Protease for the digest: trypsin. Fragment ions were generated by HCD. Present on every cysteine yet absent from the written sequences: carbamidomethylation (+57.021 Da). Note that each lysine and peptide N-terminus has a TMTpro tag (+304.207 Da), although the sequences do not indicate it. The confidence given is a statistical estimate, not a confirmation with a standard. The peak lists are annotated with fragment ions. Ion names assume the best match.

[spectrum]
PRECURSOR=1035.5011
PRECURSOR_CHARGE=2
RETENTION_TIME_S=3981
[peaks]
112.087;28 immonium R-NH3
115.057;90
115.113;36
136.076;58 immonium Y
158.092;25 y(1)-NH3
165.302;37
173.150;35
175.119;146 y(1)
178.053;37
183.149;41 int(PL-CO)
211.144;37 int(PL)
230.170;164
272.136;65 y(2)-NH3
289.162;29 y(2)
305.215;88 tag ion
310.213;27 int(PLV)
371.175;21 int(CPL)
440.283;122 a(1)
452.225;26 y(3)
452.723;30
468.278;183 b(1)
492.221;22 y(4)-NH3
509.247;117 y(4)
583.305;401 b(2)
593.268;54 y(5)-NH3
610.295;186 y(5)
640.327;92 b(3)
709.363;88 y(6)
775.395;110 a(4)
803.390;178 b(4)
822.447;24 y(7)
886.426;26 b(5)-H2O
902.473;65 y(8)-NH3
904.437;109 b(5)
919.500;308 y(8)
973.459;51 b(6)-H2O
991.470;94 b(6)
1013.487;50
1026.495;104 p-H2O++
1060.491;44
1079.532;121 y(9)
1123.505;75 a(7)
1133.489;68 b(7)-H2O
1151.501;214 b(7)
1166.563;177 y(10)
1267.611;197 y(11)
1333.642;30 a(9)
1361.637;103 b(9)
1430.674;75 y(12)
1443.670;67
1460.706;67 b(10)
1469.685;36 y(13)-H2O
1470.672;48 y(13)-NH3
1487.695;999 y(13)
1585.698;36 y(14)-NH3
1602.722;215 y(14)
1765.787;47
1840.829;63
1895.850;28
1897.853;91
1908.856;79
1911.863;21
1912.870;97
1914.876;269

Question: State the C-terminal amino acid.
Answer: Residue: arginine (R).

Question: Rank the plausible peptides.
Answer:
  YDGYTSCPLVTGYNR (99%)

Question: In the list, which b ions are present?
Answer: b1, b2, b3, b4, b5, b6, b7, b9 and b10.